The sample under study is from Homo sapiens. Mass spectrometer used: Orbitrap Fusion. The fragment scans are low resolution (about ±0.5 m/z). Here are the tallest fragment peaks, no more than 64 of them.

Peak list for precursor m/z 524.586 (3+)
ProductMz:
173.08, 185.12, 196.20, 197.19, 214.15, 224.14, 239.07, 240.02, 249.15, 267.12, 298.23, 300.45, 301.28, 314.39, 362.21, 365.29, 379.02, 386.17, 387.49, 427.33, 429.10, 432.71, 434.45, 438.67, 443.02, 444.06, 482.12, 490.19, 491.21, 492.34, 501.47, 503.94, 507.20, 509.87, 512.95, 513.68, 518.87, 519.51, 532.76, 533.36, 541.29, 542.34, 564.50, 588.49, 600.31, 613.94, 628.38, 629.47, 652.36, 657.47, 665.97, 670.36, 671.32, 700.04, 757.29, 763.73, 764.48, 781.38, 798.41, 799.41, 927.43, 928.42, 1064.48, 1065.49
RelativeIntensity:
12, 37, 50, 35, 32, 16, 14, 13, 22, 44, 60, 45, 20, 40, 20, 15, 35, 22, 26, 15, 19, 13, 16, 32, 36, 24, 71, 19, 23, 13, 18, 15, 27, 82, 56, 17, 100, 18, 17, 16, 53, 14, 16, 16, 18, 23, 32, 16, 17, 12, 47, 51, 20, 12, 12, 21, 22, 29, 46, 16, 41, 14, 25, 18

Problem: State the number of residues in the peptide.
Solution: It contains 12 residues.

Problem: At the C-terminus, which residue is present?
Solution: R, that is, arginine.

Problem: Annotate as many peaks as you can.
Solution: 185.12: y1+ | 214.15: a2+ | 224.14: b2-H2O+ | 298.23: y2+ | 362.21: b3-NH3+ | 427.33: y3+ | 482.12: y11+++ | 490.19: b4-H2O+ | 491.21: b4-NH3+ | 507.20: b8-H2O++ | 518.87: parent-H2O+++ | 532.76: y8++ | 541.29: y4+ | 542.34: y4+ iso1 | 652.36: y5-H2O+ | 665.97: y10++ | 670.36: y5+ | 671.32: y5+ iso1 | 781.38: y6-NH3+ | 798.41: y6+ | 799.41: y6+ iso1 | 927.43: y7+ | 928.42: y7+ iso1 | 1064.48: y8+ | 1065.49: y8+ iso1

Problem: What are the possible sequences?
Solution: QIHEHEQENELR[+10.0083] [99%]

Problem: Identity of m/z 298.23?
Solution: The signal at m/z 298.23 is annotated y2+: the last 2 residues (LR), charge 1+.

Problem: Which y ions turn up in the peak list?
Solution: y1, y2, y3, y4, y5, y6, y7, y8, y10 and y11.

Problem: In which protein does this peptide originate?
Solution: Serine/threonine-protein kinase TAO3 (TAOK3, Q9H2K8), residues 447 to 458.